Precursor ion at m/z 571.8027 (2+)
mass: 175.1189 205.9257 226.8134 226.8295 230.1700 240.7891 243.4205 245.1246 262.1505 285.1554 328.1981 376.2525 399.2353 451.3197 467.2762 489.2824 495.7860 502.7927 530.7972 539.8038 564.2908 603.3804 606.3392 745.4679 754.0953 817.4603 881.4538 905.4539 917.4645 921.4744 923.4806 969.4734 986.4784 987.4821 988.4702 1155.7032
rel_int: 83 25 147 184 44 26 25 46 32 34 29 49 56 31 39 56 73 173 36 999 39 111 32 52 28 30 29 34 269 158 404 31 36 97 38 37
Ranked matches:
  (+304.21)-AINM(+15.99)MSR (0.55)
  (+304.21)-AINMM(+15.99)SR (0.35)
Peak identities for the leading candidate: 539.8038 = prec-CH4SO++, 603.3804 = b3, 175.1189 = y1, 376.2525 = b1, 245.1246 = y2-NH3, 262.1505 = y2, 817.4603 = b5-CH4SO, 881.4538 = b5

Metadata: Proteins were cut into peptides with trypsin. Tandem mass spectra were obtained on Orbitrap Fusion Lumos.